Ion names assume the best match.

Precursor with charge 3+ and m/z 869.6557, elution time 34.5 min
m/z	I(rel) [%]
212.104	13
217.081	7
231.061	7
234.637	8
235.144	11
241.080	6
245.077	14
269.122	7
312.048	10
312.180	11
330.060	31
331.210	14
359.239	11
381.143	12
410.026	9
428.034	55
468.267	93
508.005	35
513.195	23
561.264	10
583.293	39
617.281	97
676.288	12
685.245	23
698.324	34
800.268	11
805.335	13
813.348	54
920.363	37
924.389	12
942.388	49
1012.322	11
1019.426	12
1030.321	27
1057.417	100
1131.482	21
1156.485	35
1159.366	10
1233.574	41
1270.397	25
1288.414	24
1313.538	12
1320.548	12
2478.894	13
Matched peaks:
- 312.180: y2
- 468.267: y4
- 234.637: y4^2
- 583.293: y5
- 698.324: y6
- 813.348: y7
- 942.388: y8
- 1057.417: y9
- 1156.485: y10
- 212.104: b2
- 269.122: b3
- 513.195: b5
- 685.245: b7
- 800.268: b8
- 1030.321: b10
- 1159.366: b11
- 1288.414: b12
- 924.389: y8-H2O
- 381.143: b4-NH3
- 1012.322: b10-H2O
- 1270.397: b12-H2O
- 217.081: int ED-CO
- 231.061: int DD
- 245.077: int ED
Top candidate: PNGEDGDDDDEEYVDEDDDGVRH [0.99]
Formula: C102H143N29O52 | Theoretical neutral mass: 2605.9437 Da | Intensity explained: 59% | Bond coverage: 16 of 22 | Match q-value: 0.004 | Precursor neutral mass: 2605.945 Da | Cleavage: one end was not made by the enzyme | Order not fixed by the main ion series: P1-N2, E4-D5, G6-D7, G20-V21, R22-H23

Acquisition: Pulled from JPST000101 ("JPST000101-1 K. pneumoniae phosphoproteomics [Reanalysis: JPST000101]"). The sample analysed here came from Klebsiella pneumoniae. Experimental condition: extract: phosphopeptide enrichment. The digest was prepared with trypsin. Note that the instrument was TripleTOF 5600.